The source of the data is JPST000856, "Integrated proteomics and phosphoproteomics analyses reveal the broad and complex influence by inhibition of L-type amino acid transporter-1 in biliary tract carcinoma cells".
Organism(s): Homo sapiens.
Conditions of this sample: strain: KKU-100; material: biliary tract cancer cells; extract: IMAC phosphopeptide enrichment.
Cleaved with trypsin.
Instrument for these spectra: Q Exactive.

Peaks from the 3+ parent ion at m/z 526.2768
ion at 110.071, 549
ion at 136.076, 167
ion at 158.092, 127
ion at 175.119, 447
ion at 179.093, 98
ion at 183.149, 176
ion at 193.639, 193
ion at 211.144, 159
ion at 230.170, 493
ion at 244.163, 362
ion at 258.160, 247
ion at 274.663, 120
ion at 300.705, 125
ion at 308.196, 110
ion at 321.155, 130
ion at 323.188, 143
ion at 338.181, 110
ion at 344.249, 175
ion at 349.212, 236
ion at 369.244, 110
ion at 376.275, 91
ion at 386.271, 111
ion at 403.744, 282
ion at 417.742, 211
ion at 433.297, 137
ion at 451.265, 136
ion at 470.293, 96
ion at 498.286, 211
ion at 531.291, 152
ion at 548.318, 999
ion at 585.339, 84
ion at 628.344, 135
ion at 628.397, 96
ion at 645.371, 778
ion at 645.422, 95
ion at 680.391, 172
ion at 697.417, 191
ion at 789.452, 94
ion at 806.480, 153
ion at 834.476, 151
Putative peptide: [+229.1629]-RELS[+79.9663]HPPLYR (very high, 99%)
Calculated mass: 1575.8126 Da
Error: -2.5 ppm
Protein's organism: Homo sapiens
Observed mass: 1575.809 Da
Order taken from the database: S4-H5
Peak assignments:
- H immonium, 110.071
- Y immonium, 136.076
- y1-NH3, 158.092
- y1, 175.119
- internal PL-CO, 183.149
- b1(2+), 193.639
- internal PL, 211.144
- intact tag, 230.170
- b2(2+), 258.160
- y4(2+), 274.663
- internal PPL, 308.196
- y2-NH3, 321.155
- y5(2+), 323.188
- y2, 338.181
- b4-H3PO4(2+), 349.212
- b1, 386.271
- b5-H3PO4(2+), 417.742
- y3, 451.265
- b2-NH3, 498.286
- y4-NH3, 531.291
- y4, 548.318
- y5-NH3, 628.344
- b3, 628.397
- y5, 645.371
- b4-H3PO4, 697.417
- b5-H3PO4, 834.476